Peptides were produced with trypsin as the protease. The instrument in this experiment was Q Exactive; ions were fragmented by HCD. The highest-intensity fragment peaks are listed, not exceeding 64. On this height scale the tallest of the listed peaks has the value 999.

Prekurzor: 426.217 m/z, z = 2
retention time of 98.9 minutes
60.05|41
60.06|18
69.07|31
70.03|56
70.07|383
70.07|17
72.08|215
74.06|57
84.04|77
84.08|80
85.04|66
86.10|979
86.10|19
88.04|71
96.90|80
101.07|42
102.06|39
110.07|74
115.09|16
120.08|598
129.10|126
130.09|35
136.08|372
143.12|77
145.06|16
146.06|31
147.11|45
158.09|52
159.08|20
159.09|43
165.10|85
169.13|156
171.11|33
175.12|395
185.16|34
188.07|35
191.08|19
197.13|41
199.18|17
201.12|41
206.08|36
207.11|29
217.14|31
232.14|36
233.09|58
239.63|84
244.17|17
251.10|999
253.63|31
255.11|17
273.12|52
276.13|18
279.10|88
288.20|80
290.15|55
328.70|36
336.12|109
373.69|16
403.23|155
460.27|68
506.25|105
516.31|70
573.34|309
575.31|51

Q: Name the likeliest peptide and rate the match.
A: DYGLIDR (confidence 98%)

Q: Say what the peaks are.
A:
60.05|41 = unknown
60.06|18 = unknown
69.07|31 = unknown
70.03|56 = unknown
70.07|383 = unknown
70.07|17 = unknown
72.08|215 = unknown
74.06|57 = unknown
84.04|77 = unknown
84.08|80 = unknown
85.04|66 = unknown
86.10|979 = imm. L/I
86.10|19 = unknown
88.04|71 = a1
96.90|80 = unknown
101.07|42 = unknown
102.06|39 = unknown
110.07|74 = unknown
115.09|16 = unknown
120.08|598 = unknown
129.10|126 = unknown
130.09|35 = unknown
136.08|372 = imm. Y
143.12|77 = int(GL-CO)
145.06|16 = unknown
146.06|31 = unknown
147.11|45 = unknown
158.09|52 = y1-NH3
159.08|20 = unknown
159.09|43 = unknown
165.10|85 = unknown
169.13|156 = unknown
171.11|33 = int(GL)
175.12|395 = y1
185.16|34 = unknown
188.07|35 = unknown
191.08|19 = unknown
197.13|41 = unknown
199.18|17 = unknown
201.12|41 = unknown
206.08|36 = unknown
207.11|29 = unknown
217.14|31 = unknown
232.14|36 = unknown
233.09|58 = unknown
239.63|84 = unknown
244.17|17 = unknown
251.10|999 = a2
253.63|31 = unknown
255.11|17 = unknown
273.12|52 = y2-NH3
276.13|18 = unknown
279.10|88 = b2
288.20|80 = unknown
290.15|55 = y2
328.70|36 = unknown
336.12|109 = b3
373.69|16 = unknown
403.23|155 = y3
460.27|68 = unknown
506.25|105 = unknown
516.31|70 = y4
573.34|309 = y5
575.31|51 = unknown

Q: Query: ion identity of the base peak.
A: m/z 251.10 corresponds to a2, i.e. the first 2 residues (DY), charge 1+, minus CO.

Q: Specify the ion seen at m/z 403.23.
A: mz=403.23; ion=y3; description=the last 3 residues (IDR), charge 1+

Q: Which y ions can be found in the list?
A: y1, y2, y3, y4 and y5.